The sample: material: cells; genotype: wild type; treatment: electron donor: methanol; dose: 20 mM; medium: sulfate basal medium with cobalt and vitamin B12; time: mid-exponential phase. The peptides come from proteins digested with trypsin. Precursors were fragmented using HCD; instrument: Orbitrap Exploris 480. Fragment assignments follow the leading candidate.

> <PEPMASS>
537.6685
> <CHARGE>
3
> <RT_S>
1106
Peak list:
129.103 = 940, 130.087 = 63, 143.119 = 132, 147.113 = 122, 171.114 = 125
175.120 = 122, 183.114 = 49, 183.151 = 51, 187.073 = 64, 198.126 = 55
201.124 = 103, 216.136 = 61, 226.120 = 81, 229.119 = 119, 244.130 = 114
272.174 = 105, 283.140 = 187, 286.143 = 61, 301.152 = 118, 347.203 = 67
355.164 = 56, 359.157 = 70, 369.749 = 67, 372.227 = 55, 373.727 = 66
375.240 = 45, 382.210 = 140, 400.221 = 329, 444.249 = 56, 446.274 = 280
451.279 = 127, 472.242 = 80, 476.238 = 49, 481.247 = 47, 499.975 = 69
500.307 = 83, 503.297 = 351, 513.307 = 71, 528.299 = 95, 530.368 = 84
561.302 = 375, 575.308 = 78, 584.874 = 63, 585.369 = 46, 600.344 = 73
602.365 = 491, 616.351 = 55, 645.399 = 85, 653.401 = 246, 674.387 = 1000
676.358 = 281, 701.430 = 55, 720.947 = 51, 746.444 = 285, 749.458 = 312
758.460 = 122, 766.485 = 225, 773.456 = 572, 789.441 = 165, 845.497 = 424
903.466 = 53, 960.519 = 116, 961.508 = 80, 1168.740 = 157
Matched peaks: y(1) +K (147.113); y(5) (530.368); y(6) +D (645.399); y(7) +T (746.444); y(7) 2+ (373.727); y(11) (1168.740); y(11) 2+ (584.874); y(14) 2+ +GSK (720.947); y(15) 2+ +G (749.458); y(15) 3+ (499.975); b(2) +LG (171.114); b(7) (653.401); b(8) +I (766.485); y(1)-H2O (129.103); y(1)-NH3 (130.087); b(8)-NH3 2+ (375.240); a(2) (143.119); internal DKG (301.152); internal DKGV (400.221); internal VTDK (444.249); y(15) 3+ M+1 (500.307)
Ranking:
  LGGSKPLIVTDKGVVK - confident
Modified residues: none
Chemical formula: C73H131N19O21
Theoretical neutral mass: 1609.9767 Da
Explained intensity: 35%
From protein: L-threonine dehydrogenase (C3Y92_00550, A0A4P6HFU0)
Location: 33-48
Observed mass: 1609.984 Da
Termini: one end was not made by the enzyme
Stretches of unproven order: G3-K5, P6-L7, K12-V15